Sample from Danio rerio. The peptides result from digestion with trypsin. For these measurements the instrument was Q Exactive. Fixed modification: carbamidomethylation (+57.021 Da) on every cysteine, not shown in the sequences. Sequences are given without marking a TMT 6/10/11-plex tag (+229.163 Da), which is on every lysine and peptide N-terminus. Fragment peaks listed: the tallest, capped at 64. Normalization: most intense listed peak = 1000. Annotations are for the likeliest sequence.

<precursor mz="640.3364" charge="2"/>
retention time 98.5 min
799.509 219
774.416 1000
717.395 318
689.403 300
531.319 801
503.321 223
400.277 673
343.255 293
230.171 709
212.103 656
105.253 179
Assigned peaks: internal PN 212.103; whole tag 230.171; b1 343.255; b2 400.277; a3 503.321; b3 531.319; a4 689.403; b4 717.395; b5 774.416
Candidate sequences:
1. LGMWGPNIY (99%)
Mods: only the fixed ones | Formula: C58[13C]4H91N12[15N]O14S | Monoisotopic mass: 1278.6634 Da | Intensity explained: 93% | From protein: Medium-chain acyl-CoA ligase ACSF2, mitochondrial (acsf2, Q0P4F7) | Protein's organism: Danio rerio | Neutral mass: 1278.658 Da | Specificity: one end was not made by the enzyme | Residues the ladder does not order: P6-Y9